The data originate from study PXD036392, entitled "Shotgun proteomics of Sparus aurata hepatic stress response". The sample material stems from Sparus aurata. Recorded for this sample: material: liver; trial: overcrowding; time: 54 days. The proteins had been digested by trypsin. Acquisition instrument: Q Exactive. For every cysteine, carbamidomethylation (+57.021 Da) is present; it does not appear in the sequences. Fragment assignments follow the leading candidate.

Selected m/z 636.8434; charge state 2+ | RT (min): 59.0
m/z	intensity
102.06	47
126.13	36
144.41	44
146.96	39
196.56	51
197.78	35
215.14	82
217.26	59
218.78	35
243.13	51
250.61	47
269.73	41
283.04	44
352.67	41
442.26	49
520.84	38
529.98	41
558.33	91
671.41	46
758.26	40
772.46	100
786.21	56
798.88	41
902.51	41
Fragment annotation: 558.33 -> y(5); 671.41 -> y(6); 772.46 -> y(7); 243.13 -> b(2); 442.26 -> y(8)-H2O++; 215.14 -> a(2); 102.06 -> imm(E)
Rank 1: LEEETLAIAQR (fairly high, 90%)
Elemental formula: C54H93N15O20
Mass error: +0.1 ppm
Intensity explained: 39%
Bonds covered: 4 of 10